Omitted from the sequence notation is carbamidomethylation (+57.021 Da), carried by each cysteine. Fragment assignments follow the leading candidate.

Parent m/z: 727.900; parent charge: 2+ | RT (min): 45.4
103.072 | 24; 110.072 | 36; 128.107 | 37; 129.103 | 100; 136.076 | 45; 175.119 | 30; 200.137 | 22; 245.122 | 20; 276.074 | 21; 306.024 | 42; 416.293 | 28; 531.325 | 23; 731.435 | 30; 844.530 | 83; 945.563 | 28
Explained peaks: 175.119 (y1 +R), 416.293 (y3 +KL), 531.325 (y4 +D), 731.435 (y6 +SL), 844.530 (y7 +L), 945.563 (y8 +T), 136.076 (imm. Y)
First choice: SATSYTLSLDKLR (prob. 99%)
PTMs: none
Elemental formula: C63H107N17O22
Calculated monoisotopic mass: 1453.7777 Da
Matched intensity: 47%
Bond coverage: 6 of 12
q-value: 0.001
From protein: Protein sidekick-1 (SDK1, Q7Z5N4)
Residues: 1957-1969
Stretches of unproven order: S1-Y5, S8-L9, K11-L12

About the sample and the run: Organism: Homo sapiens. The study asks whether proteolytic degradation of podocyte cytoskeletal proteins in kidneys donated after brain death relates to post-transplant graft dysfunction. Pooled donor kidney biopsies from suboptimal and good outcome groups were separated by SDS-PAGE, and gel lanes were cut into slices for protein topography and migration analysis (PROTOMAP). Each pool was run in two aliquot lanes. Sample details: run type: fraction series; material: kidney cortex biopsy, pooled; fraction: gel slice 04. Digestion enzyme: trypsin. Run on Q Exactive HF.